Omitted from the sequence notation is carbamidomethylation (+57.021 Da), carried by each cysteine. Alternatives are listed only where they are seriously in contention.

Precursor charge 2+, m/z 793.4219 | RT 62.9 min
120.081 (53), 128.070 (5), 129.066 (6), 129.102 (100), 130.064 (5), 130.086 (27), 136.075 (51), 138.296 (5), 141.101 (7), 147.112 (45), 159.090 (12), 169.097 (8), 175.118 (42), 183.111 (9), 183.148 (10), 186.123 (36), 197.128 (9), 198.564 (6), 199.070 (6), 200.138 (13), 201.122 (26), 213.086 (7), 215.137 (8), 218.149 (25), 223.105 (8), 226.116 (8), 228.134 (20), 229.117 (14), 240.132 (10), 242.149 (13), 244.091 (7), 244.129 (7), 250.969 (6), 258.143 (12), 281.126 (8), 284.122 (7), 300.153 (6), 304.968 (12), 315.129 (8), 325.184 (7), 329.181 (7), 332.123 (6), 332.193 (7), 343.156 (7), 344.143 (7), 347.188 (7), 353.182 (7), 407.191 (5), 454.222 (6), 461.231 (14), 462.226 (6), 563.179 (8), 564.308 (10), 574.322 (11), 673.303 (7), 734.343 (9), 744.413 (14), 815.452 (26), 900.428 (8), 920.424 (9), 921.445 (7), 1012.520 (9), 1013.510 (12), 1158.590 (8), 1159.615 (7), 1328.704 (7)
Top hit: KEGLDEVAGIINEAK
Chance of being right: 0.99
Runners-up: none in contention
Formula: C68H116N18O25
Theoretical neutral mass: 1584.8359 Da
Error: -4.2 ppm
Share of listed intensity explained: 46%
Backbone bonds with an ion: 9 of 14
Species: Mus musculus
Neutral mass: 1584.829 Da
Fragment annotation: 129.102 y1-H2O | 130.086 y1-NH3 | 147.112 y1 | 200.138 y2-H2O | 201.122 y2-NH3 | 218.149 y2 | 228.134 int VAG | 240.132 b2-H2O | 242.149 int AGI | 258.143 b2 | 300.153 int EGL | 315.129 int NEA | 329.181 y3-H2O | 344.143 int DEV | 347.188 y3 | 461.231 y4 | 574.322 y5 | 744.413 y7 | 815.452 y8 | 1012.520 b10 | 1158.590 y11 | 1328.704 y13

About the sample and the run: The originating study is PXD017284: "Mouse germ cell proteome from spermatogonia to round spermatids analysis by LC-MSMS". Sample: Mus musculus. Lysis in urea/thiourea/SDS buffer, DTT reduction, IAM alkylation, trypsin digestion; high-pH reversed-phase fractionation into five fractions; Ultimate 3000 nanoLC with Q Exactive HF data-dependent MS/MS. The sample: material: male germ cells; fraction: fraction 1. Proteolysis was carried out with trypsin. Acquisition: HCD on Q Exactive HF.